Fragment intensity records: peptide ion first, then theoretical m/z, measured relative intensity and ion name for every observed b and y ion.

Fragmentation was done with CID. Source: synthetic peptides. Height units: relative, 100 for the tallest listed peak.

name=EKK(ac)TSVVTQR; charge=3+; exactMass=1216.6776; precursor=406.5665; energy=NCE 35
        mass        Abund   Annotation
     129.576         2.00         b2++
     175.119        18.01           y1
     202.616         9.00         y3++
     252.150        60.01         y4++
     258.145         1.00           b2
     301.685         6.00         y5++
     303.178        12.00           y2
     308.669         3.00         b5++
     345.201         5.00         y6++
     358.203        20.00         b6++
     404.225         4.00           y3
     428.250         1.00           b3
     458.261         7.00         b8++
     480.777         1.00         y8++
     503.294       100.00           y4
     522.290         2.00         b9++
     529.298         5.00           b4
     544.825         3.00         y9++
     602.362         5.00           y5
     616.330         2.00           b5
     715.398         9.00           b6
     814.467         1.00           b7

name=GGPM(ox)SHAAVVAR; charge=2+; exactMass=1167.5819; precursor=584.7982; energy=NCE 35
        mass        Abund   Annotation
     175.119         4.00           y1
     212.103         3.00           b3
     246.156        10.00           y2
     345.224        24.00           y3
     359.138         6.00           b4
     363.155         4.00         b8++
     405.733         7.00         y8++
     444.293        18.01           y4
     446.170         4.00           b5
     479.250         2.00         y9++
     515.330        43.99           y5
     527.777       100.00        y10++
     556.287        12.00        y11++
     586.367        34.01           y6
     654.266        14.00           b7
     723.426        62.01           y7
     725.304        11.00           b8
     810.458        58.01           y8
     824.372        18.01           b9
     923.440        11.00          b10
     957.493         7.00           y9
     994.477         9.00          b11

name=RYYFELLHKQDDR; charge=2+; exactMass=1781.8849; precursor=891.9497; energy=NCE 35
        mass        Abund   Annotation
     290.146        37.13           y2
     405.173         4.28           y3
     483.235         2.86           b3
     533.231         4.28           y4
     625.838         4.28         b9++
     630.303         4.28           b4
     661.326         8.57           y5
     689.867         2.86        b10++
     732.367         4.28        y11++
     747.380         7.14        b11++
     759.346        37.13           b5
     798.385        15.71           y6
     804.894        21.42        b12++
     813.899        14.28        y12++
     872.430         8.57           b6
     911.469         7.14           y7
     985.514        20.00           b7
    1024.553        28.56           y8
    1122.573        20.00           b8
    1153.596         5.71           y9
    1250.668        12.85           b9
    1300.664         4.28          y10
    1378.727         2.86          b10
    1463.728         7.14          y11
    1493.754       100.00          b11
    1608.781        81.45          b12
    1626.791        12.85          y12

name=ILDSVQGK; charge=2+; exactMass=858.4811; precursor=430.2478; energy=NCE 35
        mass        Abund   Annotation
     204.134         2.00           y2
     227.175        32.01           b2
     332.193         2.00           y3
     342.202         5.00           b3
     373.706         2.00         y7++
     518.293         6.00           y5
     528.303         2.00           b5
     633.320       100.00           y6
     656.361         2.00           b6
     746.404         8.00           y7